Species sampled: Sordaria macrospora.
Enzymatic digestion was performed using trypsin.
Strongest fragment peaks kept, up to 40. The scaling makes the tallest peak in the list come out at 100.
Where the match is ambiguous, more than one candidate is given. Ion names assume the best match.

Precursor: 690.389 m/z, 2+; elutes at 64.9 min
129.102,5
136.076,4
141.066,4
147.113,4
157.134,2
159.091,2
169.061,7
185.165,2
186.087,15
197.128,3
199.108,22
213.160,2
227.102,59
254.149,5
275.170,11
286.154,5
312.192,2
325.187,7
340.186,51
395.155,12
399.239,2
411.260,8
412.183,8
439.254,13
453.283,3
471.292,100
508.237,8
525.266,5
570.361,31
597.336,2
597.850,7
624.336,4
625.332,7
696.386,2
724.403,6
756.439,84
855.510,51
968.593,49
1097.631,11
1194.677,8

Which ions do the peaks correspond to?
147.113 -> y1; 275.170 -> y3; 471.292 -> y5; 570.361 -> y6; 756.439 -> y7; 855.510 -> y8; 968.593 -> y9; 1097.631 -> y10; 1194.677 -> y11; 597.850 -> y11²⁺; 186.087 -> b2; 412.183 -> b4; 525.266 -> b5; 624.336 -> b6; 129.102 -> y1-H2O; 169.061 -> b2-NH3; 395.155 -> b4-NH3; 508.237 -> b5-NH3; 185.165 -> internal LV-CO; 197.128 -> internal VP; 199.108 -> internal PE-CO; 213.160 -> internal LV; 227.102 -> internal PE; 254.149 -> internal PVG; 286.154 -> internal VW; 325.187 -> internal PVGA; 340.186 -> internal PEL; 399.239 -> internal LVW; 439.254 -> internal PELV; 625.332 -> internal PELVW; 724.403 -> internal PELVWV; 159.091 -> imm(W)

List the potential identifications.
ANPELVWVPVGAK
Assignment confidence: 99%

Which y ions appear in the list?
y1, y3, y5, y6, y7, y8, y9, y10 and y11.

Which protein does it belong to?
Uncharacterized protein (SMACR_09267, A0A8S8ZEP6), residues 258 to 270.

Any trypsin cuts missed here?
Zero missed sites.